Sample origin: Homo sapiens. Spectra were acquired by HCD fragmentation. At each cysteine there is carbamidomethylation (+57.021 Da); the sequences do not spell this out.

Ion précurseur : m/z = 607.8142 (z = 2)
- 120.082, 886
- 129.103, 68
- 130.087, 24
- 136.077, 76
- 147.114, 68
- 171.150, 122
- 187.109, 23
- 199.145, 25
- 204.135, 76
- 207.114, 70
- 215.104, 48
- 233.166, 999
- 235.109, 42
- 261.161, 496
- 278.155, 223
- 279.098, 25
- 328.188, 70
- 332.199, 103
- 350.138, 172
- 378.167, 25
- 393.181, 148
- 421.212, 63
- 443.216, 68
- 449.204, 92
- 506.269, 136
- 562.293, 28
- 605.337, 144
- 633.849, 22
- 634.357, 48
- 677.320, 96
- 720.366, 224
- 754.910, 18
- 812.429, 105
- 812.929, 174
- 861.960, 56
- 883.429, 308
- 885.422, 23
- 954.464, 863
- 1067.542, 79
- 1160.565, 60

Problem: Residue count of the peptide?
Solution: It has 10 residues.

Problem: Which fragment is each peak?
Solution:
- y(1) +K, 147.114
- y(2) +M, 278.155
- y(3) +D, 393.181
- y(4) +L, 506.269
- y(5) +V, 605.337
- y(6) +D, 720.366
- y(7) +Y, 883.429
- y(8) +A, 954.464
- y(9) +L, 1067.542
- b(2) +FL, 261.161
- b(3) +A, 332.199
- y(1)-18, 129.103
- y(1)-17, 130.087
- a(2), 233.166
- int(DV-28), 187.109
- int(AY-28), 207.114
- int(DV), 215.104
- int(AY), 235.109
- int(YD), 279.098
- int(DVL), 328.188
- int(AYD), 350.138
- int(YDV), 378.167
- int(DVLD), 443.216
- int(AYDV), 449.204
- Imm-F, 120.082
- Imm-Y, 136.077

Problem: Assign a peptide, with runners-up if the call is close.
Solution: FLAYDVLDMK
Estimated confidence: firm

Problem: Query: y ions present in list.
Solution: y1, y2, y3, y4, y5, y6, y7, y8 and y9.

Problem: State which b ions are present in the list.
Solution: b2 and b3.

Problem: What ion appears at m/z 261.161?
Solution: It is b(2) at m/z 261.161: the first 2 residues (FL), charge 1+.